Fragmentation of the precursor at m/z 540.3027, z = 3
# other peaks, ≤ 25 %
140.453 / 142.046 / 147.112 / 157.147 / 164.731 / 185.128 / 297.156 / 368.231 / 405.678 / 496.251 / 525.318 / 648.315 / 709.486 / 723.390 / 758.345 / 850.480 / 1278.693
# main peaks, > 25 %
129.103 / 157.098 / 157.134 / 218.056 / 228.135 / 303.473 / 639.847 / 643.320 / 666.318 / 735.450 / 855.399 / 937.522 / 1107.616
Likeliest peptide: GVAIGNGLSDPLHQLK [almost certain]
Calculated mass: 1617.8839 Da
Intensity explained: 61%
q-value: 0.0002
Taxon: Drosophila melanogaster
Precursor neutral mass: 1617.886 Da
Stretches of unproven order: G1-V2, G5-N6, G7-L8, P11-L12, H13-L15
Fragment annotation:
- y1+, 147.112
- y4+, 525.318
- y6+, 735.450
- y6++, 368.231
- y7+, 850.480
- y8+, 937.522
- y10+, 1107.616
- y12+, 1278.693
- y12++, 639.847
- b2+, 157.098
- b3+, 228.135
- y14-NH3++, 723.390
- a2+, 129.103
- int(AI-CO), 157.134
- int(AI), 185.128

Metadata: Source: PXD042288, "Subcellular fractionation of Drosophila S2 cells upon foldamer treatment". Source organism: Drosophila melanogaster. Experimental condition: material: cultured cells; medium: Schneider's Drosophila medium; time: 48 h. Proteins were digested with trypsin. Instrument and fragmentation method: Q Exactive HF, HCD.